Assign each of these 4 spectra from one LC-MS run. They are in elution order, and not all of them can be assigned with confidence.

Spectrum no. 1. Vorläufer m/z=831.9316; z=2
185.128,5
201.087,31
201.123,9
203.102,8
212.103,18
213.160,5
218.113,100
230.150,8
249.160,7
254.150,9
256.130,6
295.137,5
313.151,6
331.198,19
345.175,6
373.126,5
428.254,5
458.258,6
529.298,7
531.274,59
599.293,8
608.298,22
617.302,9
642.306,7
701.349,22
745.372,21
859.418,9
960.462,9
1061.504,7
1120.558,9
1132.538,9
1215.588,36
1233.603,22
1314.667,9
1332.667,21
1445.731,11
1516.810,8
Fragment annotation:
int(IA) 185.128
y2-NH3 201.087
int(TV) 201.123
int(TT) 203.102
int(VL) 213.160
y2 218.113
b2 230.150
y3 331.198
b3 345.175
int(KDIA) 428.254
b4 458.258
b5 529.298
b13-H2O^2 608.298
b13^2 617.302
b7 701.349
b9 859.418
b10 960.462
b11 1061.504
b12 1132.538
b13-H2O 1215.588
b13 1233.603
b14-H2O 1314.667
b14 1332.667
b15 1445.731
b16 1516.810
ID: TKDIAGDGTTTATVLAQ
Probability: 0.99
Could also be: none close
Bond coverage: 13 of 16
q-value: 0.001
Measured neutral mass: 1661.849 Da
Peptide ends: one end was not made by the enzyme
Residues whose order the peaks leave open: T1-K2, G6-D7, G8-T9

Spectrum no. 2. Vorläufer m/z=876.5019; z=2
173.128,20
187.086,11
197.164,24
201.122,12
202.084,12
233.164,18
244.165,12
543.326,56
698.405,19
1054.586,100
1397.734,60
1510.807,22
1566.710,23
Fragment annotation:
y5 543.326
y10 1054.586
y14 1397.734
y15 1510.807
ID: KIIGATNPLTAEPGTIR
Probability: 0.85
Could also be: KIIGATNPLSAE(+14.02)PGTIR (0.05)
The evidence is split between these peptides.
Bond coverage: 4 of 16
Measured neutral mass: 1750.989 Da
Residues whose order the peaks leave open: K1-I2, G4-N7, P8-E12, P13-R17

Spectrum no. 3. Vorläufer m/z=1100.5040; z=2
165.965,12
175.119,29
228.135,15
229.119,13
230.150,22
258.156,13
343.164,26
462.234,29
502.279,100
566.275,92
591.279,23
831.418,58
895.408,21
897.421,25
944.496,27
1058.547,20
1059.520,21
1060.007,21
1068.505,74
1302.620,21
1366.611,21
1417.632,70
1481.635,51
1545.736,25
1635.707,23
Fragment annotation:
y1 175.119
b3 228.135
y2-CH4SO 258.156
b4 343.164
y4-CH4SO 502.279
y4 566.275
b6 591.279
y7-CH4SO 831.418
y7 895.408
y8-CH4SO 944.496
p-CH4SO^2 1068.505
y11 1366.611
y12-CH4SO 1417.632
y12 1481.635
y13-CH4SO 1545.736
ID: GGLDFTKDDENINSQPFM(+15.99)R
Probability: 0.30
Could also be: GGLDFTKDDENINSQP(+15.99)FMR (0.05)
Same sequence; the site is what is uncertain.
Measured neutral mass: 2198.993 Da

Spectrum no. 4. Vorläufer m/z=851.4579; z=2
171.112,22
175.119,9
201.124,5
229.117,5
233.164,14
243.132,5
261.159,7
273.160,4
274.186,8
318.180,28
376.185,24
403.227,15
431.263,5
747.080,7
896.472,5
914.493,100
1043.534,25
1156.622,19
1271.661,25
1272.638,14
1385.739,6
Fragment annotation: -
ID: no confident match
Measured neutral mass: 1700.901 Da

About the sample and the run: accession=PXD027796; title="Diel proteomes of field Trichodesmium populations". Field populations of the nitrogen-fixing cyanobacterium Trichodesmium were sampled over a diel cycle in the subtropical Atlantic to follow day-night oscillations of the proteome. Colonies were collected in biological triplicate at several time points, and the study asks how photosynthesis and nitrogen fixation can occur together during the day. Sample details: organism: Trichodesmium; material: colonies of mixed morphology; setting: open ocean surface, subtropical Atlantic; extract: SDS protein extract, tryptic digest. Protease used: trypsin. MS/MS acquired on Q Exactive HF.